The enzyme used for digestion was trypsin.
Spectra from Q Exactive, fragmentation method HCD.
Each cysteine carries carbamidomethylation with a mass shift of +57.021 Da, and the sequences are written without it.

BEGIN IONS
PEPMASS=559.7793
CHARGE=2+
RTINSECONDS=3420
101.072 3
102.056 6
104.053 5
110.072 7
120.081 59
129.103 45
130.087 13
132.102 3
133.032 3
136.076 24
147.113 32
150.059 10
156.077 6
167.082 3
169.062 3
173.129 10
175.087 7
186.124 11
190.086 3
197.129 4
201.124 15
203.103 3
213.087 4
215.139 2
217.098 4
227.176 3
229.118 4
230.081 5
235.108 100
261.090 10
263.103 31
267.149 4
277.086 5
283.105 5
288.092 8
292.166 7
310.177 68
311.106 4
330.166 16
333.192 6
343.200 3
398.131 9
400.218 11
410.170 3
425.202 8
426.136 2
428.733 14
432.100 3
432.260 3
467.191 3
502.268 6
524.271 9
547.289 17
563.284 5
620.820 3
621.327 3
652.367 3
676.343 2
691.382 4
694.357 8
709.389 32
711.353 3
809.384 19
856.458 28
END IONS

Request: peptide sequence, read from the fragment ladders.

Precursor: m/z 559.7793; charge: 2+; neutral mass: 1117.544 Da.

y series, reading in from the C-terminus, initial value water plus a proton (19.018):
y1 147.113: +128.095 = K
y2 310.177: +163.064 = Y
y3 425.202: +115.025 = D
y4 524.271: +99.069 = V
y5 652.367: +128.096 = K
y6 709.389: +57.022 = G
y7 856.458: +147.069 = F
Between the last y ion and the whole peptide (MH+): 262.09 = possibly D + F, or M + M

Starting from a proton (1.007), the b series reads from the N-terminus:
b2 263.103: +262.096 = possibly D + F, or M + M
b3 410.170: +147.067 = F
b4 467.191: +57.021 = G
b6 694.357: +227.166 = possibly K + V
b7 809.384: +115.027 = D
Gap from the last b ion to MH+ - H2O: 291.16 = possibly K + Y

Partial sequence: [gap 262.096]FGKVDYK.

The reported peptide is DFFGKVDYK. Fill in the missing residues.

262.096 Da is DF, whose residues add up to 262.095.
The peptide's calculated mass is 1117.544 Da.

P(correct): 99%
Fragment assignments: {"y1": 147.11, "y2": 310.18, "y3": 425.20, "y4": 524.27, "y5": 652.37, "y6": 709.39, "y7": 856.46, "y7^2+": 428.73, "y8^2+": 502.27, "b2": 263.10, "b3": 410.17, "b4": 467.19, "b6": 694.36, "b7": 809.38, "y1-H2O": 129.10, "y1-NH3": 130.09, "y2-H2O": 292.17, "y6-H2O": 691.38, "b6-H2O": 676.34, "a2": 235.11, "internal-GK": 186.12, "internal-FGK": 333.19, "internal-KVD": 343.20, "internal-GKVD": 400.22, "internal-FGKV": 432.26, "Imm-F": 120.08, "Imm-Y": 136.08}